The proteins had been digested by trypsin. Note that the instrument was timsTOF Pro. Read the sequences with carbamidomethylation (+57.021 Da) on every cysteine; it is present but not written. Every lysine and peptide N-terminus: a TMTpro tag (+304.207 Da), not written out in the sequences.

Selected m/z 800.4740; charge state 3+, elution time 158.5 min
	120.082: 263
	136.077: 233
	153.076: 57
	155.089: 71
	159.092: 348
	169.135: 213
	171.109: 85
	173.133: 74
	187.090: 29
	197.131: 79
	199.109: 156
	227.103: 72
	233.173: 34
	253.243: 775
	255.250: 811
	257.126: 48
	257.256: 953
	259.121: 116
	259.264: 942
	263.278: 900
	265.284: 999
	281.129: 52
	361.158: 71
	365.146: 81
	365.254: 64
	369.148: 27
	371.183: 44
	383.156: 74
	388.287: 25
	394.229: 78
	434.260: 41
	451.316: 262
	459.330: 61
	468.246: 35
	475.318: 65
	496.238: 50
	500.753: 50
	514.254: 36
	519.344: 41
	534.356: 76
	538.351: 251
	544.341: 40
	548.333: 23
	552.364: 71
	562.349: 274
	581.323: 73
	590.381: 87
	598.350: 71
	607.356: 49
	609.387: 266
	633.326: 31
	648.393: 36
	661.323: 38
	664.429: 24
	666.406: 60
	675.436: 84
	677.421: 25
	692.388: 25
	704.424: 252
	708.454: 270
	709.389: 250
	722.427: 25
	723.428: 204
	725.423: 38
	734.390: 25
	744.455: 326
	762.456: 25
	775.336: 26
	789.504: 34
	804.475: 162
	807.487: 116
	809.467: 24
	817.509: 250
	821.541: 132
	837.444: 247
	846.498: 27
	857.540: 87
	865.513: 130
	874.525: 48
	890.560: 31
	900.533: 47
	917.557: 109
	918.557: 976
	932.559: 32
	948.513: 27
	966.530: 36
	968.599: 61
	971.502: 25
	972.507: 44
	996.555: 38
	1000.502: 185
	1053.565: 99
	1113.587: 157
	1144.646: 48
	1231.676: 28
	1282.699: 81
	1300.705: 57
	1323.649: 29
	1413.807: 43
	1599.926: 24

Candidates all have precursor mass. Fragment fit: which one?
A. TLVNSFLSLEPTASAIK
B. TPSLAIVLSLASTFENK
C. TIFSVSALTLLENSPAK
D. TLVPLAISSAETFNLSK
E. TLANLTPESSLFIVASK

Pick E, TLANLTPESSLFIVASK.

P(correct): 99%
Marked peaks: 120.082 is imm F | 451.316 is y1 | 519.344 is b2 | 538.351 is y2 | 590.381 is b3 | 609.387 is y3 | 704.424 is b4 | 708.454 is y4 | 817.509 is b5 | 821.541 is y5 | 890.560 is a6 | 900.533 is b6-H2O | 918.557 is b6 | 968.599 is y6 | 1144.646 is b8 | 1231.676 is b9 | 1300.705 is b10-H2O